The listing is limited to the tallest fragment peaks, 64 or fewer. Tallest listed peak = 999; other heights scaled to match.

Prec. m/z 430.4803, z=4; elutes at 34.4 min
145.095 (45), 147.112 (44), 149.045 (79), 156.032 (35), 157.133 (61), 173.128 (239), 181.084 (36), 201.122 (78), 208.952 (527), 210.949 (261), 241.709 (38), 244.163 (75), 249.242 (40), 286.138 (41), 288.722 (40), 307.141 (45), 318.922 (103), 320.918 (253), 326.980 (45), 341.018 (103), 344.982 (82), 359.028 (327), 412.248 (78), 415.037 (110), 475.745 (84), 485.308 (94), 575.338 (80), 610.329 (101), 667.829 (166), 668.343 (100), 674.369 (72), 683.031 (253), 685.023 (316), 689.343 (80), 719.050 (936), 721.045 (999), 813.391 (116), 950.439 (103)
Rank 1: SLIADGLVHGIHQAC[Carbamidomethyl]K
Match confidence: probable
Molecular formula: C74H123N23O22S
Theoretical neutral mass: 1717.8934 Da
Precursor error: -0.7 ppm
Bonds covered: 7 of 15
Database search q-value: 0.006
Order taken from the database: S1-L2, I3-A4, G6-V8, G10-A14
Matched peaks:
147.11,y1
173.13,a2
181.08,y3-NH3++
201.12,b2
307.14,y2
610.33,y11++
667.83,y12++
813.39,y7
950.44,y8

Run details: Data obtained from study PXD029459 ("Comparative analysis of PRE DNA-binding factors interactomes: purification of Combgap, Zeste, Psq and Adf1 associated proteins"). This sample is of Drosophila melanogaster origin. Recorded for this sample: strain: S2 cells; material: nuclear extract; extract: immunoprecipitation eluate. The protease here was trypsin. Instrument: Orbitrap Fusion Lumos.